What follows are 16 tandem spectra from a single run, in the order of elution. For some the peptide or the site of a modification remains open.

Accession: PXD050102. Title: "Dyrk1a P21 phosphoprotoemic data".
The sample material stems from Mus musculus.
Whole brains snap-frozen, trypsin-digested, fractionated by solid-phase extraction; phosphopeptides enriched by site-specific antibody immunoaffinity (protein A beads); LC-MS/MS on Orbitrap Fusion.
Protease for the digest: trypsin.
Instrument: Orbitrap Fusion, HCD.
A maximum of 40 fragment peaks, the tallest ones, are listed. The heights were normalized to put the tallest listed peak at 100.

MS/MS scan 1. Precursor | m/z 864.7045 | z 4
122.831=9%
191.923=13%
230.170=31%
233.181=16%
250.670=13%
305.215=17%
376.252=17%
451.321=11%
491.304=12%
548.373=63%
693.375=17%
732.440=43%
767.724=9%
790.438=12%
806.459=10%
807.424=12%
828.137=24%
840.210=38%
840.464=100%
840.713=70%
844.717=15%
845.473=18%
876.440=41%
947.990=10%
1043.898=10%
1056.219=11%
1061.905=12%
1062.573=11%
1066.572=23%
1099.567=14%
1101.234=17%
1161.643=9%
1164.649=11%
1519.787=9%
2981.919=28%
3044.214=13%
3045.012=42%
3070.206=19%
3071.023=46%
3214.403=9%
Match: [TMTpro]-ATTDNS[Phospho]PSSK[TMTpro]AEDGPAK[TMTpro]EEPK[TMTpro] (0.85); none of these (0.15)
Matched peaks: parent-H3PO4++++ isotope (840.464) | parent-H3PO4++++ 2nd isotope (840.713) | y2+ (548.373) | y8++ (732.440) | b6-H3PO4+ (876.440) | parent-H3PO4++++ (840.210) | y15+++ (828.137) | y10-H2O++ (845.473) | cleaved tag (305.215) | b1+ (376.252) | b4+ (693.375) | b5+ (807.424) | b10-H3PO4++ (790.438) | y1+ (451.321) | y4+ (806.459) | b13-H3PO4++ (947.990)

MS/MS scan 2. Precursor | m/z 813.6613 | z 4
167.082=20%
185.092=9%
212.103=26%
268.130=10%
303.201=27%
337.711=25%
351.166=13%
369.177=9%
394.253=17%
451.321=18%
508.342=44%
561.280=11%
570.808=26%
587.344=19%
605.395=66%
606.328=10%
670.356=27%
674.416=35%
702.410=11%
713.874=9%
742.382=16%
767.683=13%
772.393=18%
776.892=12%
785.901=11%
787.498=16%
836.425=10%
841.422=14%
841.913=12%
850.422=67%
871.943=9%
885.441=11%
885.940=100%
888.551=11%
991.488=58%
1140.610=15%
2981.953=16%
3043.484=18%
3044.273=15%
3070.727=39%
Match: [TMTpro]-REHANIDAQSGSQAPNPSTTIS[Phospho]PGK[TMTpro] (0.99)
Matched peaks: y3+ (605.395) | y2+ (508.342) | y4-H3PO4+ (674.416) | b9++ (670.356) | y3++ (303.201) | b7++ (570.808) | internal PN (212.103) | y4-H3PO4++ (337.711) | internal PS-H2O (167.082) | y9-H3PO4++ (587.344) | y4+ (772.393) | y1+ (451.321) | y5-H3PO4++ (394.253) | y5-H3PO4+ (787.498) | b11++ (742.382) | b7+ (1140.610) | y13++ (841.422) | b12-H2O++ (776.892) | b12++ (785.901) | y6-H3PO4+ (888.551) | b14++ (885.441) | b8++ (606.328) | b10++ (713.874) | internal PS (185.092)

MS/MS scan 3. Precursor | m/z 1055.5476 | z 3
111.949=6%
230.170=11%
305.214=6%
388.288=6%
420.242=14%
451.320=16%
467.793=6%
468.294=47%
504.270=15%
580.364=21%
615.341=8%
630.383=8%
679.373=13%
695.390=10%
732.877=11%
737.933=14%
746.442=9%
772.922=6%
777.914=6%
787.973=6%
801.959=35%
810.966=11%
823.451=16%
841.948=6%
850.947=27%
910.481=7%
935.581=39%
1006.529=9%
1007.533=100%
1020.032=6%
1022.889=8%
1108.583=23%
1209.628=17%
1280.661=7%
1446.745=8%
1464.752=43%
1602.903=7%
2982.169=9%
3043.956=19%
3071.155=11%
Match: [TMTpro]-DK[TMTpro]T[Phospho]PVQSQQPSATTPSGADEK[TMTpro] (0.99)
Matched peaks: y7+ (1007.533) | b3-H3PO4++ (468.294) | y12+ (1464.752) | b3-H3PO4+ (935.581) | b9-H3PO4++ (801.959) | b9++ (850.947) | y8+ (1108.583) | y2+ (580.364) | y9+ (1209.628) | y1+ (451.320) | y5+ (823.451) | y7++ (504.270) | b1+ (420.242) | b8-H3PO4++ (737.933) | b6++ (679.373) | y12++ (732.877) | y3+ (695.390) | b6-H3PO4++ (630.383) | b5++ (615.341) | parent-H3PO4+++ (1022.889) | y12-H2O+ (1446.745) | y6+ (910.481) | b9-H3PO4+ (1602.903) | y10+ (1280.661) | cleaved tag (305.214) | b13-H2O++ (1020.032) | b8-H2O++ (777.914) | b9-H2O++ (841.948)

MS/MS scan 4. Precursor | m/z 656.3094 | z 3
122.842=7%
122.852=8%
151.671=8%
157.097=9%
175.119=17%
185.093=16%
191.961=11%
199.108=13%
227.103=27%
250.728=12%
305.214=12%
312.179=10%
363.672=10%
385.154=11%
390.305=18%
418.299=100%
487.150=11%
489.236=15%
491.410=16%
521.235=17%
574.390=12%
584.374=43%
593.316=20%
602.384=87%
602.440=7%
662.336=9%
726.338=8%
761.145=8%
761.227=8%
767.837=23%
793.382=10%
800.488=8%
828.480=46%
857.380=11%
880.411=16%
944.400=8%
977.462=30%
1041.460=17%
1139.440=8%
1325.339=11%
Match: [TMTpro]-LPSPEPSMS[Phospho]PTM[Oxidation]HR (0.80); [TMTpro]-LPSPEPSMSPT[Phospho]M[Oxidation]HR (0.20)
Matched peaks (first sequence): b1+ (418.299) | b3+ (602.384) | b5+ (828.480) | b3-H2O+ (584.374) | internal PE (227.103) | y5-CH4SO+ (593.316) | a1+ (390.305) | y9-H3PO4+ (1041.460) | y1+ (175.119) | y9-H3PO4++ (521.235) | internal PS (185.093) | internal PT (199.108) | cleaved tag (305.214) | a3+ (574.390) | y7-H3PO4+ (857.380) | y2+ (312.179) | y6-H3PO4++ (363.672) | internal PS-CO (157.097) | y9+ (1139.440) | a5+ (800.488) | y6-H3PO4+ (726.338)

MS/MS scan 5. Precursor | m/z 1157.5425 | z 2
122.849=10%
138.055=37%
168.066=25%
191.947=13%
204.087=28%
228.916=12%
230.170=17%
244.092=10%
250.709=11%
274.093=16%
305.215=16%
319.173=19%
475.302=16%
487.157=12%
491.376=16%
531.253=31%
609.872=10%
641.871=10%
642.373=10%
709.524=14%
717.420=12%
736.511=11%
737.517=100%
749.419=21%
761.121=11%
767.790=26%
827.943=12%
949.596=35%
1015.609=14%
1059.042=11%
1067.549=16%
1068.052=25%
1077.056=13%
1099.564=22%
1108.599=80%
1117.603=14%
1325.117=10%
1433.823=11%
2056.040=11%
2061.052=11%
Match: [TMTpro]-K[TMTpro]PDSM[Oxidation]VTNSS[Phospho]TENEA (0.25); [TMTpro]-K[TMTpro]PDSM[Oxidation]VTNS[Phospho]STENEA (0.20); [TMTpro]-K[TMTpro]PDSM[Oxidation]VTNSST[Phospho]ENEA (0.15); none of these (0.40)
Matched peaks (first sequence): b1+ (737.517) | b3+ (949.596) | b8++ (749.419) | cleaved tag (305.215) | a1+ (709.524) | b8-CH4SO+ (1433.823)

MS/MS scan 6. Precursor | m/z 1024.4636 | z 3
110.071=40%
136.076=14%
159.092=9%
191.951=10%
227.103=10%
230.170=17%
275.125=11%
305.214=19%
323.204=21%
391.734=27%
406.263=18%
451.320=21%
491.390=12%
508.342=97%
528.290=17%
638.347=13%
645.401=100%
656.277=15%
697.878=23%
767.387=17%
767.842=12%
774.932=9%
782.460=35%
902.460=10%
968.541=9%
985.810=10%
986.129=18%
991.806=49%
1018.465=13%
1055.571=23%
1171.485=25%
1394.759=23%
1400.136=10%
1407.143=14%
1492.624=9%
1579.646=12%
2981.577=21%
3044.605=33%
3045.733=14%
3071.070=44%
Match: [TMTpro]-TYS[Phospho]EC[Carbamidomethyl]EDGTYSPEISWHHGK[TMTpro] (0.98)
Matched peaks: y3+ (645.401) | y2+ (508.342) | parent-H3PO4+++ (991.806) | immonium H (110.071) | y4+ (782.460) | y4++ (391.734) | b7-H3PO4+ (1171.485) | y6+ (1055.571) | y9++ (697.878) | y9+ (1394.759) | y3++ (323.204) | y1+ (451.320) | cleaved tag (305.214) | b1+ (406.263) | b4-H3PO4+ (767.387) | y6++ (528.290) | immonium Y (136.076) | b3-H3PO4+ (638.347) | parent-H2O+++ (1018.465) | b11-H3PO4+ (1579.646) | internal HH (275.125) | internal PE (227.103) | y5+ (968.541) | b10-H3PO4+ (1492.624) | immonium W (159.092)

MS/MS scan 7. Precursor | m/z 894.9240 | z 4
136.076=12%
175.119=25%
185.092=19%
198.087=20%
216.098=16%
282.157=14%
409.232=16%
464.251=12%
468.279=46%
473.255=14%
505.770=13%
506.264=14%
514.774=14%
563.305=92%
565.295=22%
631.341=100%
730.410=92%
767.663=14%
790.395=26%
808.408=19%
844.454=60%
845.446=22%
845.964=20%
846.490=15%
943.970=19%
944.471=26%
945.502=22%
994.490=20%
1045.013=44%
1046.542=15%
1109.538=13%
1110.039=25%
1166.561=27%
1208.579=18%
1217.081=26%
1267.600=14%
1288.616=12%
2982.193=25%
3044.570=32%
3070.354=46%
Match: [TMTpro]-YYVNTTTNETTWERPSSSPGISAS[Phospho]PGPHR (0.90); [TMTpro]-YYVNTTTNETTWERPSSSPGIS[Phospho]ASPGPHR (0.05)
Matched peaks (first sequence): b2+ (631.341) | y5+ (563.305) | b3+ (730.410) | b4+ (844.454) | b1+ (468.279) | y20-H3PO4++ (1045.013) | y22-H3PO4++ (1166.561) | y8-H3PO4+ (790.395) | y18-H3PO4++ isotope (944.471) | y23-H3PO4++ (1217.081) | y1+ (175.119) | y21-H3PO4++ isotope (1110.039) | b5+ (945.502) | internal NT-H2O (198.087) | y19-H3PO4++ (994.490) | internal PS (185.092) | y18-H3PO4++ (943.970) | internal NT (216.098) | y3+ (409.232) | b6+ (1046.542) | y5++ (282.157) | y24-H3PO4++ (1267.600) | y21-H3PO4++ (1109.538) | immonium Y (136.076) | b20++ (1288.616)

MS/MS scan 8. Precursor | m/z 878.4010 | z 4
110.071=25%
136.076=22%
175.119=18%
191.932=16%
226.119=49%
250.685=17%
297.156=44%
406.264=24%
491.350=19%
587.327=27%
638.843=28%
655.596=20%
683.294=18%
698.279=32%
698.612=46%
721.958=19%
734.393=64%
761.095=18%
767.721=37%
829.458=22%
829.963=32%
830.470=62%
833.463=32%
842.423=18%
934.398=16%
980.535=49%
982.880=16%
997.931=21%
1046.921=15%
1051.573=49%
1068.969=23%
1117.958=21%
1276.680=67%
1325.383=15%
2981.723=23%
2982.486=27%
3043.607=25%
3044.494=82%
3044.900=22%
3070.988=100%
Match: [TMTpro]-TPHGTS[Phospho]EEGHC[Carbamidomethyl]EEEQAAPQAFVFGQNLR (0.50); [TMTpro]-TPHGT[Phospho]SEEGHC[Carbamidomethyl]EEEQAAPQAFVFGQNLR (0.35); none of these (0.15)
Matched peaks (first sequence): y11+ (1276.680) | y6+ (734.393) | y8+ (980.535) | y9+ (1051.573) | internal PQ (226.119) | b15+++ isotope (698.612) | internal APQ (297.156) | b15+++ (698.279) | y7+ (833.463) | y11++ (638.843) | y5+ (587.327) | immonium H (110.071) | b1+ (406.264) | b17-H3PO4++ (1068.969) | b17++ (1117.958) | b15-H3PO4++ (997.931) | b14+++ (655.596) | b16+++ (721.958) | y1+ (175.119) | b14++ (982.880) | b15++ (1046.921)

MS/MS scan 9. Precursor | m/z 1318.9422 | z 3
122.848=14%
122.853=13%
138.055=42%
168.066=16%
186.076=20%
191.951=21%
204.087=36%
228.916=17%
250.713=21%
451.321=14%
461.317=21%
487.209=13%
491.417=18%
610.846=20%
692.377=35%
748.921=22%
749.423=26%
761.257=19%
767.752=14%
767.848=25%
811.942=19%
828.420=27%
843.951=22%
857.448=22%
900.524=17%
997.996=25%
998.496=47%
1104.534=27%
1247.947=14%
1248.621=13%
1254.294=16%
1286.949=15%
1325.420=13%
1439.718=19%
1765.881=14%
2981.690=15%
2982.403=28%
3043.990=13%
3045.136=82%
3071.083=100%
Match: [TMTpro]-RPPGVHNSAYIGC[Carbamidomethyl]PS[Phospho]DPDLPADVQTPS[Phospho]STELGR (0.30); [TMTpro]-RPPGVHNSAYIGC[Carbamidomethyl]PS[Phospho]DPDLPADVQTPSS[Phospho]TELGR (0.30); [TMTpro]-RPPGVHNSAYIGC[Carbamidomethyl]PS[Phospho]DPDLPADVQTPSST[Phospho]ELGR (0.20); [TMTpro]-RPPGVHNSAYIGC[Carbamidomethyl]PS[Phospho]DPDLPADVQT[Phospho]PSSTELGR (0.05)
Matched peaks (first sequence): b16-H3PO4++ isotope (998.496) | b10++ (692.377) | y8-H3PO4+ (828.420) | b11++ isotope (749.423) | b16-H3PO4++ (997.996) | b13++ (857.448) | b11++ (748.921) | b1+ (461.317) | b9++ (610.846) | y14-H3PO4+ (1439.718)

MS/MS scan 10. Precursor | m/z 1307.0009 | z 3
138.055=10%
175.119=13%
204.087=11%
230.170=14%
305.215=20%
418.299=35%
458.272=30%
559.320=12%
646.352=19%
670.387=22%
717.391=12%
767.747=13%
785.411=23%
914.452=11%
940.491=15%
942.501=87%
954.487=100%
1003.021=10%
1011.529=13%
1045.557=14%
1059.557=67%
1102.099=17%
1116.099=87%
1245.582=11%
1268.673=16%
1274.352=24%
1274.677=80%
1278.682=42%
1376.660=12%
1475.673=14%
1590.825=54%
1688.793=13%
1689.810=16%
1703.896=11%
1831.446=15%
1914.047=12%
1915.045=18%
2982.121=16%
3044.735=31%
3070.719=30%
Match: [TMTpro]-LHDDEAMETEK[TMTpro]PLLPSQPAVS[Phospho]PQASTPVSR (0.99)
Matched peaks: b11++ (954.487) | y9+ (942.501) | b14++ (1116.099) | parent-H3PO4+++ isotope (1274.677) | b13++ (1059.557) | y16-H3PO4+ (1590.825) | y13-H3PO4+ (1278.682) | b1+ (418.299) | y4+ (458.272) | parent-H3PO4+++ (1274.352) | b4+ (785.411) | b3+ (670.387) | cleaved tag (305.215) | y6+ (646.352) | y19-H3PO4+ isotope (1915.045) | y16+ isotope (1689.810) | b10+ (1475.673) | y1+ (175.119) | y16+ (1688.793) | y10-H3PO4+ (1011.529) | y19-H3PO4+ (1914.047) | y7+ (717.391) | y13+ (1376.660) | y5+ (559.320) | y17-H3PO4+ (1703.896) | b5+ (914.452) | b8+ (1245.582) | b12++ (1003.021)

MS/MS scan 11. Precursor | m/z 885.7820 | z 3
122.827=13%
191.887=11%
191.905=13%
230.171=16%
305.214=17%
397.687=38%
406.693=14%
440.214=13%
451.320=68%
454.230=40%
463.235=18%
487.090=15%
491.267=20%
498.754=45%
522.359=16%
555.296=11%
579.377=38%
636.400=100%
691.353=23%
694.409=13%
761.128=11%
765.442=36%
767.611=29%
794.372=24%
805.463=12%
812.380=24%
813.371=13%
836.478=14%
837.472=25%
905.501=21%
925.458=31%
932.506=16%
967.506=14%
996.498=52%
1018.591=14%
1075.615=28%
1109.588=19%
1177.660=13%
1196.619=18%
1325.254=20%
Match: [TMTpro]-GSM[Oxidation]ESLALSNATGLS[Phospho]AEGGAK[TMTpro] (0.99)
Matched peaks: y4+ (636.400) | y1+ (451.320) | b7+ (996.498) | y3+ (579.377) | y5+ (765.442) | b6+ (925.458) | y9-H3PO4+ (1075.615) | b5+ (812.380) | b5-H2O+ (794.372) | y7-H3PO4+ (905.501) | b8+ (1109.588) | b9+ (1196.619) | cleaved tag (305.214) | y2+ (522.359) | b7-CH4SO+ (932.506) | y6+ (836.478) | y8-H3PO4+ (1018.591)

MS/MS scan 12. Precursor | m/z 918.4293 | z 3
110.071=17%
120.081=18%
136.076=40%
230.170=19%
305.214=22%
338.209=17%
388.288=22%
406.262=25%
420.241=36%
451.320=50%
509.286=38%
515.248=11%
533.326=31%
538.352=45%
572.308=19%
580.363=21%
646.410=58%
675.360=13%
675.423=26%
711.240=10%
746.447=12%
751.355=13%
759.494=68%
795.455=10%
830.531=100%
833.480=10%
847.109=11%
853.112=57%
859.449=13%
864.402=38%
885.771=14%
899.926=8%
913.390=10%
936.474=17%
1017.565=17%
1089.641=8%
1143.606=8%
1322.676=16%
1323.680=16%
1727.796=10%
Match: [TMTpro]-DIILAPES[Phospho]C[Carbamidomethyl]EGS[Phospho]PSSAHSK[TMTpro] (0.99)
Matched peaks: b5+ (830.531) | b4+ (759.494) | b3+ (646.410) | y1+ (451.320) | y2+ (538.352) | y7++ (509.286) | b1+ (420.241) | b2+ (533.326) | cleaved tag (305.214) | y9-H3PO4++ (572.308) | y7+ (1017.565) | y3++ (338.209) | immonium H (110.071) | parent-H3PO4+++ (885.771) | y4+ (746.447) | y14-H3PO4++ (913.390) | y5+ (833.480) | y9-H3PO4+ (1143.606)

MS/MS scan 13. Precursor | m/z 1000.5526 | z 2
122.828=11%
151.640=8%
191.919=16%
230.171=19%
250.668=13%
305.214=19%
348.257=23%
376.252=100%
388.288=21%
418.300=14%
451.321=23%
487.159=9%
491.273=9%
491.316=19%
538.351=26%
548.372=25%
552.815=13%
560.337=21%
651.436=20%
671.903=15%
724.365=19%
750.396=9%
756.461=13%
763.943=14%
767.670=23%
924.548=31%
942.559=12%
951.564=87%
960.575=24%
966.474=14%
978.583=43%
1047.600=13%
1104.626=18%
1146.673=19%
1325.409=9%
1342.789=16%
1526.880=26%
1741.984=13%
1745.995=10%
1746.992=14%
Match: [TMTpro]-APSPVVS[Phospho]PTELSK[TMTpro] (0.95); [TMTpro]-APSPVVSPT[Phospho]ELSK[TMTpro] (0.05)
Matched peaks (first sequence): b1+ (376.252) | parent-H3PO4++ (951.564) | y6+ (978.583) | b7-H3PO4+ (924.548) | y2+ (538.351) | y12-H3PO4+ (1526.880) | y6-H2O+ (960.575) | a1+ (348.257) | y1+ (451.321) | b3+ (560.337) | y3+ (651.436) | cleaved tag (305.214) | y8-H3PO4+ (1146.673) | y10-H3PO4+ (1342.789) | y10-H3PO4++ (671.903) | y12-H3PO4++ (763.943) | b5+ (756.461) | y7-H3PO4+ (1047.600)

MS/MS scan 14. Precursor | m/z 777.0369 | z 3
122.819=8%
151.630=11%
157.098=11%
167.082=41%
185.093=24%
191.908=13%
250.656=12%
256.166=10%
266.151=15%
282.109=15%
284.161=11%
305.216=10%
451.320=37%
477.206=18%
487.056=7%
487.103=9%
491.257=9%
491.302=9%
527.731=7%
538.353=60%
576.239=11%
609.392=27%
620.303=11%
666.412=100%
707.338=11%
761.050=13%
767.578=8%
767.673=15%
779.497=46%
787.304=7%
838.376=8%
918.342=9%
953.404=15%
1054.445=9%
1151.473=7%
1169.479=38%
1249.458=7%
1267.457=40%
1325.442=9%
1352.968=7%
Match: [TMTpro]-MS[Phospho]DSMDTDPSVLGASK[TMTpro] (0.95)
Matched peaks: y4+ (666.412) | y2+ (538.353) | y5+ (779.497) | internal PS-H2O (167.082) | b8+ (1267.457) | b8-H3PO4+ (1169.479) | y1+ (451.320) | y3+ (609.392) | internal PS (185.093) | internal PSV-H2O (266.151) | b6-H3PO4+ (953.404) | internal PSV (284.161) | b3-H3PO4+ (620.303) | b4-H3PO4+ (707.338) | internal PS-CO (157.098) | cleaved tag (305.216) | b7-H3PO4+ (1054.445) | b5-H2O+ (918.342) | b5-H3PO4+ (838.376) | b4-H2O+ (787.304)

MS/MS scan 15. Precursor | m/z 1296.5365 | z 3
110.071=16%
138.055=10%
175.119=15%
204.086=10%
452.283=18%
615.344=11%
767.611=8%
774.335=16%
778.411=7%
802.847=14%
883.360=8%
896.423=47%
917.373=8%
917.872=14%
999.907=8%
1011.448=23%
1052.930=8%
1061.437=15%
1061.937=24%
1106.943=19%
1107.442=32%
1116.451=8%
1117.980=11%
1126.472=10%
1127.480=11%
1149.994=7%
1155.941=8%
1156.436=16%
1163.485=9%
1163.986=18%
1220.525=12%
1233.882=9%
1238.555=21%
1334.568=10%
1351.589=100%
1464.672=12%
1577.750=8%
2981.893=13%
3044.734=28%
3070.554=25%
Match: [TMTpro]-FYYSEEDHGDGC[Carbamidomethyl]S[Phospho]YTDLLPQDDGGGGGYSSVR (0.85); none of these (0.15)
Matched peaks: y14+ (1351.589) | y10+ (896.423) | b16-H3PO4++ isotope (1107.442) | y11+ (1011.448) | b7+ (1238.555) | b16-H3PO4++ (1106.943) | b1+ (452.283) | b17-H3PO4++ isotope (1163.986) | b10++ (774.335) | immonium H (110.071) | y1+ (175.119) | b13-H3PO4++ isotope (917.872) | b11++ (802.847) | y15+ (1464.672) | y12+ isotope (1127.480) | b2+ (615.344) | y12+ (1126.472) | y14-NH3+ (1334.568) | b17-H3PO4++ (1163.485) | b13-H3PO4++ (917.373) | y16+ (1577.750) | b3+ (778.411)

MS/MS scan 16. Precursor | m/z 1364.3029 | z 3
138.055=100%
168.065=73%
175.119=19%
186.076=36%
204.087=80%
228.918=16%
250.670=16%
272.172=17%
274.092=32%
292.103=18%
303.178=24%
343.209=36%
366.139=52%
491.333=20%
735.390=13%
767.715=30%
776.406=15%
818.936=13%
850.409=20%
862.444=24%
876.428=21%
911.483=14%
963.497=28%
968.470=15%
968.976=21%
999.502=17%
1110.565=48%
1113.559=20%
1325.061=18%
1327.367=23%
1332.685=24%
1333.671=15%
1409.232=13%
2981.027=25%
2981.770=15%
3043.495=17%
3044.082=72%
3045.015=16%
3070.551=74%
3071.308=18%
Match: [TMTpro]-EDAGTQAGAQAC[Carbamidomethyl]VSVAVSPM[Oxidation]S[Phospho]PQDGAGGPAFSFQAAPR (0.20); [TMTpro]-EDAGT[Phospho]QAGAQAC[Carbamidomethyl]VSVAVSPM[Oxidation]SPQDGAGGPAFSFQAAPR (0.15); [TMTpro]-EDAGTQAGAQAC[Carbamidomethyl]VSVAVS[Phospho]PM[Oxidation]SPQDGAGGPAFSFQAAPR (0.15); none of these (0.50)
Matched peaks (first sequence): y3+ (343.209) | y1+ (175.119) | y2+ (272.172) | y14+ (1333.671) | y7+ (776.406)